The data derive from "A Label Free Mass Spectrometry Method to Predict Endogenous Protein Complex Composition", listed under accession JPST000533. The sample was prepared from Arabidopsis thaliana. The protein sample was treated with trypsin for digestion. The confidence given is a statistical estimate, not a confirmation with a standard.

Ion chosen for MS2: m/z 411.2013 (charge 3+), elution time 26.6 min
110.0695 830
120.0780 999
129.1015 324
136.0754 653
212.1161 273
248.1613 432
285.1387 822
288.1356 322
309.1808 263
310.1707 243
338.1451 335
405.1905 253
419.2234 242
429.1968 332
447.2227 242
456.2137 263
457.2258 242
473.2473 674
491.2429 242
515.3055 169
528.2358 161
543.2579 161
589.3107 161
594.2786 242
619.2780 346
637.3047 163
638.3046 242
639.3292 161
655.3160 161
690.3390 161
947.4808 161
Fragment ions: imm. H (110.0695) | imm. F (120.0780) | y1-H2O (129.1015) | y2 (248.1613) | b2 (285.1387) | p-H2O 3+ (405.1905) | b4 (457.2258) | y5 (491.2429) | b5 (594.2786) | y6 (638.3046)
Assignment: FHTAHFGGETK
Confidence: secure, 99%
PTMs: none
Elemental formula: C56H78N16O16
Calculated monoisotopic mass: 1230.5782 Da
Precursor error: +3.2 ppm
Bonds covered: 5 of 10
Neutral mass: 1230.582 Da
Order not shown by the fragments: F1-H2, T3-A4, G7-E9, T10-K11